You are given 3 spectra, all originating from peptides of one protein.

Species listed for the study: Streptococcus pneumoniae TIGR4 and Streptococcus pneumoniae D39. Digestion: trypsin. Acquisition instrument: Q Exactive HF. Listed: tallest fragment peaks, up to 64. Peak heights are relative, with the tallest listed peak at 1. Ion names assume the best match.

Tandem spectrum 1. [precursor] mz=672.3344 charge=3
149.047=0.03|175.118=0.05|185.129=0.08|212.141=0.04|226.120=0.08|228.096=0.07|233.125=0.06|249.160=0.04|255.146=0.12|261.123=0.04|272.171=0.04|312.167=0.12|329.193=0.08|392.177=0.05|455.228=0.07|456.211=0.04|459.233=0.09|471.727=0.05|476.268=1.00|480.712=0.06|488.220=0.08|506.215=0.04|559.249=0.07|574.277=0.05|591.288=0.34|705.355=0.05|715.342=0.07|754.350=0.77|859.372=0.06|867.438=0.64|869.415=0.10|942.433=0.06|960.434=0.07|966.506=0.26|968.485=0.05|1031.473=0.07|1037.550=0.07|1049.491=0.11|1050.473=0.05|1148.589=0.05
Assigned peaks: y1 175.118, y2-NH3 255.146, internal-PY 261.123, y2 272.171, y3-NH3 312.167, y3 329.193, b4-H2O 455.228, b4-NH3 456.211, y4-NH3 459.233, y4 476.268, y5 591.288, b6-H2O 715.342, y6 754.350, y7 867.438, b9-H2O 960.434, y8 966.506, b10-H2O 1031.473, y9 1037.550, b10 1049.491
Plausible peptides: {"ETNKPYSGTAVIYDFGPR": "99%"}

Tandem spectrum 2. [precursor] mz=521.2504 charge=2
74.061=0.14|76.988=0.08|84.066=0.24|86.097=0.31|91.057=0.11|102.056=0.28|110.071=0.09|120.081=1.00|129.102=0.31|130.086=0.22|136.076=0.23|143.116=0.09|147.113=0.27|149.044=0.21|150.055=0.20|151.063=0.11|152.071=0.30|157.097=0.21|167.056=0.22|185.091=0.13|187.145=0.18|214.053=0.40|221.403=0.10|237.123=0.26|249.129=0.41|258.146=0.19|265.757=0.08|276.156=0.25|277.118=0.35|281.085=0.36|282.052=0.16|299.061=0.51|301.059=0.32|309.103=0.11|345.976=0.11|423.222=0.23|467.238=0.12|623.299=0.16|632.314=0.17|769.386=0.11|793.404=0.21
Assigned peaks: a1 74.061, Imm-L/I 86.097, Imm-E 102.056, Imm-F 120.081, y1-H2O 129.102, y1-NH3 130.086, y1 147.113, b2-CH4SO 185.091, y2-H2O 258.146, y2 276.156, y3 423.222, y5 623.299, y7 793.404
Plausible peptides: {"TM[+15.9949]GLAEFEK": "99%"}

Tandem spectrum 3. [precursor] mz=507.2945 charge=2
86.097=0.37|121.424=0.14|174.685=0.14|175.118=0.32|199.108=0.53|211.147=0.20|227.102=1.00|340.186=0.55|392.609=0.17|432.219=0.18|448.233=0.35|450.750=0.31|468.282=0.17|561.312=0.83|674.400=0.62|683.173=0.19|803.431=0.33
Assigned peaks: Imm-L/I 86.097, y1 175.118, internal-PE-CO 199.108, b2 211.147, internal-PE 227.102, b3 340.186, y4 448.233, y8^2+ 450.750, y5 561.312, y6 674.400, y7 803.431
Plausible peptides: {"LPEIIAAMR": "99%"}

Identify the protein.
Phosphopentomutase (deoB, Q04L81, Streptococcus pneumoniae).

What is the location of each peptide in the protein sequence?
ETNKPYSGTAVIYDFGPR (134-151), TMGLAEFEK (279-287), LPEIIAAMR (321-329).

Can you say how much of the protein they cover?
Residues covered: 36; residues in the protein: 403; coverage: 9%.